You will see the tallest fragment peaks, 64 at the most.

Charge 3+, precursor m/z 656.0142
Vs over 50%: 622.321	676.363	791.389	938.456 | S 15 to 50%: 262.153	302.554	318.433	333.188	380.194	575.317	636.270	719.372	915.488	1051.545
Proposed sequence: ELHLEPPVIFDTELASR, almost certain
Theoretical neutral mass: 1965.0207 Da
Precursor error: +0.0 ppm
Bond coverage: 10 of 16
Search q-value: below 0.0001
Neutral mass: 1965.021 Da
Peak labels:
y2+	262.153
y3+	333.188
y5+	575.317
y6+	676.363
y7+	791.389
y8+	938.456
y9+	1051.545
b3+	380.194
b5+	622.321
b6+	719.372
b8+	915.488

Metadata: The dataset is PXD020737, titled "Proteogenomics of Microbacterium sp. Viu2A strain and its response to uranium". The sample is from Microbacterium sp. Recorded for this sample: strain: Viu2A. Digestion enzyme: trypsin. Note that the instrument was Q Exactive HF.